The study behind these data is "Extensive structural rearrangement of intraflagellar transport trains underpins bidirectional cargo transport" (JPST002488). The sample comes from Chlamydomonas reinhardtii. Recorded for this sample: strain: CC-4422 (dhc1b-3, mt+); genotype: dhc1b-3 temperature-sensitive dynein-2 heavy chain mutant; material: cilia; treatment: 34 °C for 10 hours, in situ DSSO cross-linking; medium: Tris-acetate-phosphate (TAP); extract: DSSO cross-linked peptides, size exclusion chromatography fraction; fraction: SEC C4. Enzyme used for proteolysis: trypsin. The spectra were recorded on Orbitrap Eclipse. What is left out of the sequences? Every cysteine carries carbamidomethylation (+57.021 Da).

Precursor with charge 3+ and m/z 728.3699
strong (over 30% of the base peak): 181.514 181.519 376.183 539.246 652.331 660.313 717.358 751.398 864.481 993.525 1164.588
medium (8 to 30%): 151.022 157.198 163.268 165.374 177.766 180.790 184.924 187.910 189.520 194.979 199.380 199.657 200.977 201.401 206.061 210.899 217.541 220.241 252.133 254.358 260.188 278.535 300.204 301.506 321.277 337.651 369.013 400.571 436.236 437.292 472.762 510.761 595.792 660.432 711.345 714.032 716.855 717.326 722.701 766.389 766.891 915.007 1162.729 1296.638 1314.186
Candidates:
1. RKGATICTMGNELVLYGGDK: strong
Modifications: only the fixed ones
Monoisotopic mass: 2182.0875 Da
Error: +0.2 ppm
Intensity explained: 40%
Bonds covered: 7 of 19
Order taken from the database: R1-M9, G10-N11, G17-K20
Fragment ions:
* 376.183 = y4
* 539.246 = y5
* 595.792 = b11++
* 652.331 = y6
* 660.313 = b12++
* 716.855 = b13++
* 722.701 = parent-NH3+++
* 751.398 = y7
* 766.389 = b14++
* 766.891 = b14++ 13C
* 864.481 = y8
* 993.525 = y9
* 1164.588 = y11